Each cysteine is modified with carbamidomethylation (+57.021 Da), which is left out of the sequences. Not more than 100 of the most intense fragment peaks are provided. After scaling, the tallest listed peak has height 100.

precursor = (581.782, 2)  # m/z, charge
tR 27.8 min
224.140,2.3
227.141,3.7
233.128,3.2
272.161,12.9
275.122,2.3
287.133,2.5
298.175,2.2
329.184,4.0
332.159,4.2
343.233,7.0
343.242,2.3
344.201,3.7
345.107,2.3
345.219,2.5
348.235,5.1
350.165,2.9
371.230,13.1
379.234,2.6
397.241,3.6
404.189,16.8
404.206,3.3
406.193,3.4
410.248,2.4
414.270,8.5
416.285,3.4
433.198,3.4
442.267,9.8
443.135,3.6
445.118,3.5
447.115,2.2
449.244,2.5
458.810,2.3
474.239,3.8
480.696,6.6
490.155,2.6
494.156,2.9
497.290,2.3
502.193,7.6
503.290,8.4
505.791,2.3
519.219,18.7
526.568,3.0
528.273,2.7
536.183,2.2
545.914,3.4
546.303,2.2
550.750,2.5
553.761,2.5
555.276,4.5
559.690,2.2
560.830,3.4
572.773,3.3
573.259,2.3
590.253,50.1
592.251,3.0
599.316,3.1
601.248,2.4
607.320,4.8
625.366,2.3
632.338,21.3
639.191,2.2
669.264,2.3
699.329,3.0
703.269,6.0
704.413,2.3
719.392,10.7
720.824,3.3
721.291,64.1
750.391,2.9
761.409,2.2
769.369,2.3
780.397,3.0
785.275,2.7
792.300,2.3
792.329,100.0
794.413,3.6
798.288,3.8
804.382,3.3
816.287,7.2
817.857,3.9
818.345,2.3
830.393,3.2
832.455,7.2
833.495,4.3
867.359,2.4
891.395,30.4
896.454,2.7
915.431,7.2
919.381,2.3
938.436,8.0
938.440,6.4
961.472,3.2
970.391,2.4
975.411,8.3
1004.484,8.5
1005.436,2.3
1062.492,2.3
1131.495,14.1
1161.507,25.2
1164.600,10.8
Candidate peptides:
1. SALVAMADGDGR: 99%
Modified residues: none; Chemical formula: C46H79N15O18S; Cleavages seen: 7 of 11; Taxon: Caulobacter vibrioides; Observed mass: 1161.549 Da; Stretches of unproven order: S1-A2, G9-R12
Ions assigned:
| m/z | ion |
|---|---|
| 792.329 | y8 |
| 721.291 | y7 |
| 590.253 | y6 |
| 891.395 | y9 |
| 519.219 | y5 |
| 404.189 | y4 |
| 371.230 | b4 |
| 272.161 | b3 |
| 442.267 | b5 |
| 414.270 | a5 |
| 1004.484 | y10 |
| 502.193 | y5-NH3 |
| 343.233 | a4 |
| 572.773 | parent-H2O^2 |
| 345.107 | int DGDG |
| 573.259 | parent-NH3^2 |

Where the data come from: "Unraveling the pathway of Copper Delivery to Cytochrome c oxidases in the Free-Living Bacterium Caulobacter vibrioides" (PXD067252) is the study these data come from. Organism of origin: Caulobacter vibrioides NA1000. Conditions of this sample: strain: NA1000; material: whole cells. The digest was prepared with trypsin. The data come from timsTOF Pro.